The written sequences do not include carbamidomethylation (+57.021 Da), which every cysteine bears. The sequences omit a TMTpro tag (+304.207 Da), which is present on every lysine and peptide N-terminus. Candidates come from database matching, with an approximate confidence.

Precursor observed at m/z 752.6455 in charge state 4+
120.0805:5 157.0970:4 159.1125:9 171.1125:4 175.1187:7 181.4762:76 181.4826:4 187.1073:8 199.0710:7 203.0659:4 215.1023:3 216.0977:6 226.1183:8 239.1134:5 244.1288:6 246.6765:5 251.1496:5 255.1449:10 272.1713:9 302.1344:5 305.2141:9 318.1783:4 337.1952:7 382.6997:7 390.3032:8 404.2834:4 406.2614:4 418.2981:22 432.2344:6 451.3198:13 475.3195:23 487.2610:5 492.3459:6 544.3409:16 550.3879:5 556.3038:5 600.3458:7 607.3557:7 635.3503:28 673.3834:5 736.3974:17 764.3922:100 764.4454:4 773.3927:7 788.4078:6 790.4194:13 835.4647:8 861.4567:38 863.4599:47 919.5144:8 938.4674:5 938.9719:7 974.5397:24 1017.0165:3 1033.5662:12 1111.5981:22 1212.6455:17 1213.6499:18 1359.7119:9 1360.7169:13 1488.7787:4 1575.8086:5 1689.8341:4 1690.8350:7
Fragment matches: imm F = 120.0805, internal-GV = 157.0970, internal-VS-CO = 159.1125, internal-LG = 171.1125, y1 = 175.1187, internal-VS = 187.1073, internal-DS = 203.0659, internal-VD = 215.1023, internal-SQ = 216.0977, internal-GVS-H2O = 226.1183, internal-TH = 239.1134, internal-GVS = 244.1288, internal-HL = 251.1496, y2-NH3 = 255.1449, y2 = 272.1713, internal-SVD = 302.1344, tag ion = 305.2141, a1 = 390.3032, b1 = 418.2981, b2 = 475.3195, y4 = 487.2610, y9(2+) = 556.3038, y5 = 600.3458, a3 = 607.3557, b3 = 635.3503, a4 = 736.3974, b4 = 764.3922, y6-NH3 = 773.3927, y6 = 790.4194, a5 = 835.4647, y7 = 861.4567, b5 = 863.4599, y16(2+) = 938.4674, y16(2+) 13C = 938.9719, y8 = 974.5397, b7 = 1033.5662, y9 = 1111.5981, y10 = 1212.6455, y10 13C = 1213.6499, y11 = 1359.7119, y11 13C = 1360.7169, y14 = 1689.8341, y14 13C = 1690.8350
Sequence: LGCEVLGVSVDSQFTHLAW(kyn)INTPR, probability 90%
Modified residues: oxidation to kynurenine on W19
Elemental formula: C127[13C]7H212N34[15N]2O40S
Calculated monoisotopic mass: 3006.5558 Da
Cleavages seen: 18 of 23
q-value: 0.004
Neutral mass: 3006.553 Da

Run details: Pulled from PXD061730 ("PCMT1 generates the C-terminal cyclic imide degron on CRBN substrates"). The study's record names Homo sapiens and Mus musculus. Conditions of this sample: run type: fraction series; material: hippocampus; tmt channels: wild type and Crbn knockout mice (4 each); fraction: 4. Proteolytic enzyme: trypsin. These are HCD spectra acquired on Orbitrap Eclipse.